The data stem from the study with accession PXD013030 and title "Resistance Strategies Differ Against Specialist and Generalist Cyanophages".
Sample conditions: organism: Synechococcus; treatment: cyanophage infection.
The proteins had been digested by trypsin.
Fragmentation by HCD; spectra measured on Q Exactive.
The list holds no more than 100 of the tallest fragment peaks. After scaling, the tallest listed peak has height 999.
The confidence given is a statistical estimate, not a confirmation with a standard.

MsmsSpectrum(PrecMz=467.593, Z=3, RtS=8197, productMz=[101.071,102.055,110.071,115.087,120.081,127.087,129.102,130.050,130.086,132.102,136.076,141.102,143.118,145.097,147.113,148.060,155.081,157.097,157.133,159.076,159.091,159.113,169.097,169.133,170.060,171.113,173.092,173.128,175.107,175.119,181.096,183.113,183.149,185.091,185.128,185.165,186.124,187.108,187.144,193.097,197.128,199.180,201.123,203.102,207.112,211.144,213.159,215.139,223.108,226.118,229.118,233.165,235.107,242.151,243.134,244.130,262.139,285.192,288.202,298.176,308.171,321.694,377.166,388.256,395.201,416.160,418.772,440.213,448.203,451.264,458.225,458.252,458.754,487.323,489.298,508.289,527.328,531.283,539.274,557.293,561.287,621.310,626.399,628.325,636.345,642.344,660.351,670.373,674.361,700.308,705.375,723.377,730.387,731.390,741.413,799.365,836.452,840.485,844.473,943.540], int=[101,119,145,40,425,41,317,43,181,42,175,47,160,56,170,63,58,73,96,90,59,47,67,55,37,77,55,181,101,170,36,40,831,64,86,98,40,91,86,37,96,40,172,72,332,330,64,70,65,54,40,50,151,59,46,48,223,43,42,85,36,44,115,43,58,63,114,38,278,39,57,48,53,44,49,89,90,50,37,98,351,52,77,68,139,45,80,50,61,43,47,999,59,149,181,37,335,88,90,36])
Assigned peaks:
- y1 +K, 147.113
- y2 +D, 262.139
- y3 +D, 377.166
- y4 +A, 448.203
- y5 +L, 561.287
- y6 +V, 660.351
- y7 +A, 731.390
- y8 +I, 844.473
- y9 +V, 943.540
- b4, 458.225
- b5 +V, 557.293
- b6 +I, 670.373
- b7 +A, 741.413
- b8 +V, 840.485
- y1-H2O, 129.102
- y1-NH3, 130.086
- y2-H2O, 244.130
- y6-H2O, 642.344
- b4-H2O, 440.213
- b5-H2O, 539.274
- a2, 187.108
Proposed peptide: VDDKVIAVLADDK [secure]
Chemical formula: C61H105N15O22
Theoretical neutral mass: 1399.7559 Da
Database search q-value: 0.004
Observed mass: 1399.757 Da
Residues whose order the peaks leave open: V1-K4